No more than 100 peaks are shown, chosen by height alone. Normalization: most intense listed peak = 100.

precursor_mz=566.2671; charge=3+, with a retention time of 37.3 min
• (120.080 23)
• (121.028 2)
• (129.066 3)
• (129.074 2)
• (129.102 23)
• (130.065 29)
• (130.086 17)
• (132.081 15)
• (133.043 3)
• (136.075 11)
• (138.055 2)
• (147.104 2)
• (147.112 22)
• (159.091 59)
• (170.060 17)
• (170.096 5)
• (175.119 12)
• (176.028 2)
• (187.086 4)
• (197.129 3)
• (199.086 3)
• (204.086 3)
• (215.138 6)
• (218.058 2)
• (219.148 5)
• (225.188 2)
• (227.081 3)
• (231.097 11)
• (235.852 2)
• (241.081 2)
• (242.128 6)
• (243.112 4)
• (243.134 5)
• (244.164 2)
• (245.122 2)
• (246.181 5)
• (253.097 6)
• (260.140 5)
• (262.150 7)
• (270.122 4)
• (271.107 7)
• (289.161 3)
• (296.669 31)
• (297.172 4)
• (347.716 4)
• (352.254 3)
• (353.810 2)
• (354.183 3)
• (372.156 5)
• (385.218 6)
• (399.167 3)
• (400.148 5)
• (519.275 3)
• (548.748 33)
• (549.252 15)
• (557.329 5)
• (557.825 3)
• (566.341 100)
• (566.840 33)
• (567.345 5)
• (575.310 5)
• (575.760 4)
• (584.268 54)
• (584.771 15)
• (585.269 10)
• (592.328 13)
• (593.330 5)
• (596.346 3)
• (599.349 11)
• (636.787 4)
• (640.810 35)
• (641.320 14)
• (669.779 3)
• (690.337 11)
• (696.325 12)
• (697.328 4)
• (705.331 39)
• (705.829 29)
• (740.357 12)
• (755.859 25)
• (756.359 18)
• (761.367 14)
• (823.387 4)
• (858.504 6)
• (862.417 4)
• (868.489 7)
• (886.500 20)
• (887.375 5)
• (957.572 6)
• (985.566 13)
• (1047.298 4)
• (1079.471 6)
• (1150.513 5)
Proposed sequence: WTELAGC[Carbamidomethyl]TADFRNR
Reliability: 0.99
Next best: -
PTMs: carbamidomethylation on C7 | Formula: C72H109N23O23S | Explained intensity: 51% | Species: Homo sapiens | Measured neutral mass: 1695.779 Da | Residues the ladder does not order: G6-A9, F11-R12
Annotated peaks: 175.119 = y1, 289.161 = y2, 592.328 = y4, 296.669 = y4(2+), 354.183 = y5(2+), 548.748 = y9(2+), 584.268 = y10(2+), 640.810 = y11(2+), 705.331 = y12(2+), 755.859 = y13(2+), 575.310 = y4-NH3, 690.337 = y5-NH3, 761.367 = y6-NH3, 862.417 = y7-NH3, 1079.471 = y9-NH3, 1150.513 = y10-NH3, 575.760 = y10-NH3(2+), 696.325 = y12-H2O(2+), 270.122 = b2-H2O, 399.167 = b3-H2O, 260.140 = a2, 129.066 = AG internal, 215.138 = EL-CO internal, 218.058 = GC[Carbamidomethyl] internal, 231.097 = TE internal, 243.134 = EL internal, 120.080 = Imm-F, 133.043 = Imm-C(cam), 159.091 = Imm-W, 297.172 = y4(2+) isotope, 549.252 = y9(2+) isotope, 584.771 = y10(2+) isotope, 585.269 = y10(2+) 2nd isotope, 593.330 = y4 isotope, 705.829 = y12(2+) isotope, 756.359 = y13(2+) isotope

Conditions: Source species: Homo sapiens. Conditions of this sample: material: urine; method: MStern blot, Q Exactive, 75 min gradient, DDA. Proteolysis was carried out with trypsin. Fragmentation type: HCD.